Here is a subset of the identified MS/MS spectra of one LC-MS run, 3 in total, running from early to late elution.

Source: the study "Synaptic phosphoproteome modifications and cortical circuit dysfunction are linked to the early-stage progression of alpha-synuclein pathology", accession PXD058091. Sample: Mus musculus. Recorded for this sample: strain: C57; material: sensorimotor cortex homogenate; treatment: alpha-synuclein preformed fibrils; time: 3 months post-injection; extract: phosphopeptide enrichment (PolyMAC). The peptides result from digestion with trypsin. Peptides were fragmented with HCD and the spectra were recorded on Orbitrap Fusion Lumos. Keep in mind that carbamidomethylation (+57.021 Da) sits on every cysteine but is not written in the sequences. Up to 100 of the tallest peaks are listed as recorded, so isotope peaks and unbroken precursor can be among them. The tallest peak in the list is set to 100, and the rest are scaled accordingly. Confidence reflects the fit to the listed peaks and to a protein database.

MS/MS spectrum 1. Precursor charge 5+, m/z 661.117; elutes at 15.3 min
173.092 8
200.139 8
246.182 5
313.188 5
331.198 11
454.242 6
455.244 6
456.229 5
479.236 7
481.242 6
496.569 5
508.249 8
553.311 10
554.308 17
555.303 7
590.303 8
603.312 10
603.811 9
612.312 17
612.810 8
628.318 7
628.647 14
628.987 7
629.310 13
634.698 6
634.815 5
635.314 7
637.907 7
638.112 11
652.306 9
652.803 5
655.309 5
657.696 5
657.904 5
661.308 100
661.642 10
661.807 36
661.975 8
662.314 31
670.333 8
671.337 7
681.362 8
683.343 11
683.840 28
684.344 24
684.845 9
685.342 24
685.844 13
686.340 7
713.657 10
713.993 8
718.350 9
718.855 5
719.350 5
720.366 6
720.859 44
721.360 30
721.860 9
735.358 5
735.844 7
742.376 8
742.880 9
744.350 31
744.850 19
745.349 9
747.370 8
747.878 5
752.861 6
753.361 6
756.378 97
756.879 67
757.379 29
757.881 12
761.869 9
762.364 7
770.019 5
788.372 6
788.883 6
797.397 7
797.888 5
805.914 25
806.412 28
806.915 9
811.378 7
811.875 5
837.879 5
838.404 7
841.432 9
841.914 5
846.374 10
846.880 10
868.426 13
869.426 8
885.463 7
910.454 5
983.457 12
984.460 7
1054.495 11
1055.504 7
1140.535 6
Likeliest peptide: TAAKGEATAERPGEAAVAS(+79.97)SPSKAN(+0.98)GQENGHVK [0.90]
Labelled peaks:
  246.182 y2
  554.308 y5
  683.343 y6
  868.426 y8
  983.457 y9
  1054.495 y10
  635.314 y12²⁺
  683.840 y13²⁺
  456.229 y13³⁺
  846.374 y16²⁺
  173.092 b2
  685.342 b14²⁺
  720.859 b15²⁺
  756.378 b16²⁺
  805.914 b17²⁺
  841.432 b18²⁺
  718.350 y14-H2O²⁺
  761.869 y15-H3PO4²⁺
  612.312 b13-NH3²⁺
  747.370 b16-H2O²⁺
  797.397 b17-NH3²⁺
  200.139 internal AK
  313.188 internal PSK
  454.242 internal AERP
  612.810 b13-NH3²⁺ iso1
  684.344 y13²⁺ iso1
  684.845 y13²⁺ iso2
  685.844 b14²⁺ iso1
  718.855 y14-H2O²⁺ iso1
  719.350 y14-H2O²⁺ iso2
  721.360 b15²⁺ iso1
  721.860 b15²⁺ iso2
  747.878 b16-H2O²⁺ iso1
  756.879 b16²⁺ iso1
  757.379 b16²⁺ iso2
  757.881 b16²⁺ iso3
  762.364 y15-H3PO4²⁺ iso1
  806.412 b17²⁺ iso1
  806.915 b17²⁺ iso2
  846.880 y16²⁺ iso1
  869.426 y8 iso1
  984.460 y9 iso1
  1055.504 y10 iso1

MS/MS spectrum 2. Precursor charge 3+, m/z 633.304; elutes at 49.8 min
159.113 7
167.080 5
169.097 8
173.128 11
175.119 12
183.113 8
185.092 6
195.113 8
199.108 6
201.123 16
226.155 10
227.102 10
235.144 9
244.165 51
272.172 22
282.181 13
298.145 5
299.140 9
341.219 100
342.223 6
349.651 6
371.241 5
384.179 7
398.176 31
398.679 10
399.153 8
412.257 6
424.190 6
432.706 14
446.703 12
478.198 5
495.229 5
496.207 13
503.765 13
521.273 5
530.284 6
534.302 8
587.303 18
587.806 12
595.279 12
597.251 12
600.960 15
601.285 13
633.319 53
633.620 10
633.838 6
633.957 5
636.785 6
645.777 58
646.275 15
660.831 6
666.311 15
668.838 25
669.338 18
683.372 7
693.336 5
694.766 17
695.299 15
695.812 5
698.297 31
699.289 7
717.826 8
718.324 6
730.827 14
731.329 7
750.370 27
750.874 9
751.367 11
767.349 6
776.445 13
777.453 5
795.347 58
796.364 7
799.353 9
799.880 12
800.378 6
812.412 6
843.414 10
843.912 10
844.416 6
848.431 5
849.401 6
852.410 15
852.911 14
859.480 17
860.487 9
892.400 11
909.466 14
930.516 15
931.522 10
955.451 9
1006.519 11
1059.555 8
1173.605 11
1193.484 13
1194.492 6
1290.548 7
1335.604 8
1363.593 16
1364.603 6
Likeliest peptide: ISVYYNEAT(+79.97)GGKYVPR at M+1 [0.98]
Labelled peaks:
  175.119 y1
  272.172 y2
  371.241 y3
  534.302 y4
  776.445 y7
  717.826 y12²⁺
  799.353 y13²⁺
  892.400 y15²⁺
  201.123 b2
  1363.593 b12
  859.480 y8-H3PO4
  930.516 y9-H3PO4
  1059.555 y10-H3PO4
  530.284 y10-H3PO4²⁺
  1173.605 y11-H3PO4
  587.303 y11-H3PO4²⁺
  668.838 y12-H3PO4²⁺
  750.370 y13-H3PO4²⁺
  843.414 y15-H3PO4²⁺
  183.113 b2-H2O
  282.181 b3-H2O
  173.128 a2
  1335.604 a12
  587.806 y11-H3PO4²⁺ iso1
  669.338 y12-H3PO4²⁺ iso1
  718.324 y12²⁺ iso1
  750.874 y13-H3PO4²⁺ iso1
  777.453 y7 iso1
  843.912 y15-H3PO4²⁺ iso1
  844.416 y15-H3PO4²⁺ iso2
  860.487 y8-H3PO4 iso1
  931.522 y9-H3PO4 iso1
  1364.603 b12 iso1

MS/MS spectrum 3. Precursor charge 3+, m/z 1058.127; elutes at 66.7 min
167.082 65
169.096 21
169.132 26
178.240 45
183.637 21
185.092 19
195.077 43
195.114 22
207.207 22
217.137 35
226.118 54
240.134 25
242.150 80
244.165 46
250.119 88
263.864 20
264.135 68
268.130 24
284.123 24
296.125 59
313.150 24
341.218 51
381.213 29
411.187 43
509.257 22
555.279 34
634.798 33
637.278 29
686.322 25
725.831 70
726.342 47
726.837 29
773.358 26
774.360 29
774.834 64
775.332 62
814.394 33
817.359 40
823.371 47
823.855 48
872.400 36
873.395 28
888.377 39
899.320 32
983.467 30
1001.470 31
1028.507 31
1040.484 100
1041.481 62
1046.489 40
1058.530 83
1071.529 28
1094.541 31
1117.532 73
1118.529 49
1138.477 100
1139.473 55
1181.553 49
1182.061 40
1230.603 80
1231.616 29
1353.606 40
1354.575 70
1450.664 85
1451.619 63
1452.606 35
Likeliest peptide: KTPQSLEMMAIES(+79.97)PPPSEPAAAECQS(+79.97)PK at M+1 [0.90]
Labelled peaks:
  244.165 y2
  899.320 y7
  1138.477 y10
  774.834 y14²⁺
  1046.489 b9
  1117.532 b10
  1230.603 b11
  872.400 y8-H3PO4
  1040.484 y10-H3PO4
  1353.606 y13-H3PO4
  1450.664 y14-H3PO4
  725.831 y14-H3PO4²⁺
  774.360 y15-H3PO4²⁺
  1028.507 b9-H2O
  240.134 internal PAA
  313.150 internal PQS
  411.187 internal PPSE
  775.332 y14²⁺ iso1
  1041.481 y10-H3PO4 iso1
  1118.529 b10 iso1
  1139.473 y10 iso1
  1231.616 b11 iso1